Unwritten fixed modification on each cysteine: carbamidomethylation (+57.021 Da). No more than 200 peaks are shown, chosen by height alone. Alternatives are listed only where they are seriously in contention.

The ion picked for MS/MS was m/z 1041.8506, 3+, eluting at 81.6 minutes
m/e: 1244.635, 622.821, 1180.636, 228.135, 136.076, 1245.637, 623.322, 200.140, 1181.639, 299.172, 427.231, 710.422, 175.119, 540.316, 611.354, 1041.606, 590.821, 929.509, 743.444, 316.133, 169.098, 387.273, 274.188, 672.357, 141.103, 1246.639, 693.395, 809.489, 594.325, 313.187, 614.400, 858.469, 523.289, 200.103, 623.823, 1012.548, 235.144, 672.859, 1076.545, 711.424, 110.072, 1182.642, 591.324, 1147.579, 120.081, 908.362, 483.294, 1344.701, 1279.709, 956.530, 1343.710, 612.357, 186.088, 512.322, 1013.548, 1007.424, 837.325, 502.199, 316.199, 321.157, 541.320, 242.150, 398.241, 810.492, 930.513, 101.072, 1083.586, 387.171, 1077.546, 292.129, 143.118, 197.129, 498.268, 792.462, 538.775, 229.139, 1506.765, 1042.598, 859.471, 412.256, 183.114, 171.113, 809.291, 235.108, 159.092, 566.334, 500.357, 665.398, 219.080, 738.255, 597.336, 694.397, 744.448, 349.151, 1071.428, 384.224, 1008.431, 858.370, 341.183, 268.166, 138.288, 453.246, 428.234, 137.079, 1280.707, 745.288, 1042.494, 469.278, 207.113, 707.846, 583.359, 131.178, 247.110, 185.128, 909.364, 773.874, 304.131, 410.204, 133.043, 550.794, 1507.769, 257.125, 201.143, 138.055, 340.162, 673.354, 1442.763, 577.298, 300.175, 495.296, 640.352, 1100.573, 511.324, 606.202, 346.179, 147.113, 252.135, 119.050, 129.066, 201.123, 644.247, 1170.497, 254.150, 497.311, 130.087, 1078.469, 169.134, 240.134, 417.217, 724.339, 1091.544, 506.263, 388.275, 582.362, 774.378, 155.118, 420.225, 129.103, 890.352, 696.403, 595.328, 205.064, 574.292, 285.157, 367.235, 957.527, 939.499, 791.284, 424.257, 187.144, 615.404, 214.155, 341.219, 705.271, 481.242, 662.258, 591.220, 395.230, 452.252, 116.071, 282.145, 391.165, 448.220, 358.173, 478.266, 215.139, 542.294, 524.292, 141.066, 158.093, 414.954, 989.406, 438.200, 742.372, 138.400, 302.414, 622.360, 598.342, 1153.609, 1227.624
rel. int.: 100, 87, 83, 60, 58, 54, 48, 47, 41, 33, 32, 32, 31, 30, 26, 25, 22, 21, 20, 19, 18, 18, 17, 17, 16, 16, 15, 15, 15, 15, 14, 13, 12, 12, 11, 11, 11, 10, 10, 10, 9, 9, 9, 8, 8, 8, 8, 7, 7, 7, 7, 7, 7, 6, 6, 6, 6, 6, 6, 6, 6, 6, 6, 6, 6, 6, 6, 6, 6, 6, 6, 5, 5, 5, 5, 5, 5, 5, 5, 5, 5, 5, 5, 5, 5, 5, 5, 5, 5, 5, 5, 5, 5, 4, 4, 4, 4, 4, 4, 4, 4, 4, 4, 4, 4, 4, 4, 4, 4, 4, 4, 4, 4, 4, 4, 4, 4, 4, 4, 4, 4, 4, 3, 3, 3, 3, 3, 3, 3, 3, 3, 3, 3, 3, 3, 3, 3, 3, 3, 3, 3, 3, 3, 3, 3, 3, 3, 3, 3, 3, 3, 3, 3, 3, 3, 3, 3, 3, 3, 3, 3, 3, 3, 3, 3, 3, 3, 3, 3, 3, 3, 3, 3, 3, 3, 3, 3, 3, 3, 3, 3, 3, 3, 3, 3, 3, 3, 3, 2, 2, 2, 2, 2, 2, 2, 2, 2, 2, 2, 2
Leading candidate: NIAQIAVVM(+15.99)GSCTAGGAYVPAM(+15.99)ADENIIVR
P(correct): 0.99
Not ruled out: none
Modifications: oxidation on M9 and oxidation on M22; Chemical formula: C132H219N37O44S3; Mass error: +3.2 ppm; Intensity explained: 80%; Protein match: Methylcrotonoyl-CoA carboxylase beta chain, mitochondrial (MCCC2, Q9HCC0); Position in protein: 205-234; Species: Homo sapiens; Order taken from the database: N1-I2, G10-S11, C12-A17
Fragment matches:
y1 +R	175.119
y2 +V	274.188
y3 +I	387.273
y4 +I	500.357
y5 +N	614.400
y6 +E	743.444
y7 +D	858.469
y8 +A	929.509
y9 +M(+15.99)	1076.545
y9^2	538.775
y10 +A	1147.579
y10^2	574.292
y11 +P	1244.635
y11^2	622.821
y12 +V	1343.710
y12^2	672.357
y13 +Y	1506.765
b2 +NI	228.135
b3 +A	299.172
b4 +Q	427.231
b5 +I	540.316
b6 +A	611.354
b7 +V	710.422
b8 +V	809.489
b9 +M(+15.99)	956.530
b11 +GS	1100.573
y1-NH3	158.093
y9-CH4SO	1012.548
y10-CH4SO	1083.586
y10-CH4SO^2	542.294
y11-CH4SO	1180.636
y11-CH4SO^2	590.821
y12-CH4SO	1279.709
y12-CH4SO^2	640.352
y13-CH4SO	1442.763
b3-NH3	282.145
b4-NH3	410.204
b5-NH3	523.289
b6-NH3	594.325
b7-NH3	693.395
b8-NH3	792.462
b9-NH3	939.499
a2	200.140
a5	512.322
a6	583.359
AG internal	129.066
PA-CO internal	141.103
AV-CO internal	143.118
PA internal	169.098
VP-CO internal	169.134
AV internal	171.113
IA internal	185.128
AGG internal	186.088
VP internal	197.129
AQ internal	200.103
M(+15.99)G internal	205.064
AY-CO internal	207.113
QI-CO internal	214.155
AM(+15.99) internal	219.080
AY internal	235.108
QI internal	242.150
VM(+15.99) internal	247.110
AGGA internal	257.125
VPA internal	268.166
GAY internal	292.129
VM(+15.99)G internal	304.131
IAQ internal	313.187
PAM(+15.99) internal	316.133
NII internal	341.219
VVM(+15.99) internal	346.179
GGAY internal	349.151
AQIA internal	384.224
PAM(+15.99)A internal	387.171
VM(+15.99)GS internal	391.165
QIAV internal	412.256
AVVM(+15.99) internal	417.217
PAM(+15.99)AD internal	502.199
imm Q	101.072
imm C(cam)	133.043
imm Y	136.076
imm Y iso1	137.079
a2 iso1	201.143
b2 iso1	229.139
b3 iso1	300.175
y3 iso1	388.275
b4 iso1	428.234
b5-NH3 iso1	524.292
b5 iso1	541.320
y11-CH4SO^2 iso1	591.324
b6-NH3 iso1	595.328
b6 iso1	612.357
y5 iso1	615.404
y11^2 iso1	623.322
y11^2 iso2	623.823
y12^2 iso1	672.859
b7-NH3 iso1	694.397
b7 iso1	711.424
y6 iso1	744.448
b8 iso1	810.492
y7 iso1	859.471
y8 iso1	930.513
b9 iso1	957.527
y9-CH4SO iso1	1013.548
y9 iso1	1077.546
y11-CH4SO iso1	1181.639
y11-CH4SO iso2	1182.642
y11 iso1	1245.637
y11 iso2	1246.639
y12-CH4SO iso1	1280.707
y12 iso1	1344.701
y13 iso1	1507.769

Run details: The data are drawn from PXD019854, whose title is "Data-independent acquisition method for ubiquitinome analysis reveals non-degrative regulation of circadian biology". The sample is from Homo sapiens. The study develops a data-independent acquisition workflow for antibody-enriched diGly (ubiquitin remnant) peptides and applies it to TNF signaling and the circadian ubiquitinome in human cell lines. Conditions of this sample: strain: U2OS; material: cells; treatment: MG132 (proteasome inhibitor); dose: 10 µM; time: 4 h; medium: DMEM with 10% fetal bovine serum; extract: diGly (K-ε-GG) antibody enrichment; fraction: pool P1. Digestion was done with trypsin. Spectra were acquired by HCD fragmentation; the instrument was Q Exactive.